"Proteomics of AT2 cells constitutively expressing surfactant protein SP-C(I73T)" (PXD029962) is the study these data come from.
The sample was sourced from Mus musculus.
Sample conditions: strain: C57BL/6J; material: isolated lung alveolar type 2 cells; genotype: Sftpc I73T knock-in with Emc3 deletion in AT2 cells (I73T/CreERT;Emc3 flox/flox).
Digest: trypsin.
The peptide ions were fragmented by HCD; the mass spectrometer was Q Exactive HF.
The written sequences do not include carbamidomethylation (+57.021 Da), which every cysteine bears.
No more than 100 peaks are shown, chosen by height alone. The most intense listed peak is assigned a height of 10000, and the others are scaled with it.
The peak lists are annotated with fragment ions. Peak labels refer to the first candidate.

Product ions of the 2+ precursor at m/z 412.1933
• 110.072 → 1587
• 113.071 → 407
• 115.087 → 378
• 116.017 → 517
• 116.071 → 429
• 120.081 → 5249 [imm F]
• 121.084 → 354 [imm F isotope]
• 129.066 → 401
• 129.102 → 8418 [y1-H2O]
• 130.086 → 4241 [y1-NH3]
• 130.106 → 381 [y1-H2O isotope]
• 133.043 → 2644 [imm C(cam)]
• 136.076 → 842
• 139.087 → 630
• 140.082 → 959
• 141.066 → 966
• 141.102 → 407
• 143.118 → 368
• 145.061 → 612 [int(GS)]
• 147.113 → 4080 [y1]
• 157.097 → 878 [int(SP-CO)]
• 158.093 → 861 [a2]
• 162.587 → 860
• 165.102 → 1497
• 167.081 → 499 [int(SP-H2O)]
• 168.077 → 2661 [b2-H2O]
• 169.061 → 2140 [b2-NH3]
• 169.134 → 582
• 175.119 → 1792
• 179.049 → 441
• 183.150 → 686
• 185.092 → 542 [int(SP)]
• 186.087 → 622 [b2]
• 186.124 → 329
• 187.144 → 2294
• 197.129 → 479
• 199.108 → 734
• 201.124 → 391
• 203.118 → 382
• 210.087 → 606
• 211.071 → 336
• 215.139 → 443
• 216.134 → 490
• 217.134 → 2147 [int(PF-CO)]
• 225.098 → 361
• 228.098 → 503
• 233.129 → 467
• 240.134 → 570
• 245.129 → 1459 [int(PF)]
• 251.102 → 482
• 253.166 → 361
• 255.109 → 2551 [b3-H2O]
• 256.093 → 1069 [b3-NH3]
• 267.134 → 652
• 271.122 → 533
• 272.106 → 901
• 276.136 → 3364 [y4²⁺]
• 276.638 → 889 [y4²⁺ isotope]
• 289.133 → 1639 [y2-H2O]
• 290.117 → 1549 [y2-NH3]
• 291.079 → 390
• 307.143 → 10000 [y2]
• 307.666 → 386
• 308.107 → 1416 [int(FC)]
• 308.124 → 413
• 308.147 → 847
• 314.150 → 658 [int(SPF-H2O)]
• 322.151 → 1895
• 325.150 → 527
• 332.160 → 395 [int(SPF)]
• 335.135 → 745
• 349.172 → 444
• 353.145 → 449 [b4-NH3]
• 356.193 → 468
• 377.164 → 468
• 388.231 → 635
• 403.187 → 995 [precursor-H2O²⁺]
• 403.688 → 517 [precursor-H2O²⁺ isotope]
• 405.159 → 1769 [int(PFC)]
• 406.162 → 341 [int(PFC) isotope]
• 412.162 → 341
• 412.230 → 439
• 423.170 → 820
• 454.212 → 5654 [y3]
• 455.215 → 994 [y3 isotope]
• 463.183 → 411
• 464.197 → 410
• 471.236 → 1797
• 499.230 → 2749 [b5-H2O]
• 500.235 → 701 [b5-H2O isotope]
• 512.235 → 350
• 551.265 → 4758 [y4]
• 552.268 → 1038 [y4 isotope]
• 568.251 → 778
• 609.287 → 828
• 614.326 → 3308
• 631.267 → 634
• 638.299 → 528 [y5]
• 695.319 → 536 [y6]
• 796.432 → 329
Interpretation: QGSPFCK - confident
Elemental formula: C35H54N10O11S
Calculated mass: 822.3694 Da
Explained intensity: 66%
Bond coverage: 6 of 6
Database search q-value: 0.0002
Protein: Endosome/lysosome-associated apoptosis and autophagy regulator 1 (Elapor1, A2AFS3)
Taxon: Mus musculus
Neutral mass: 822.372 Da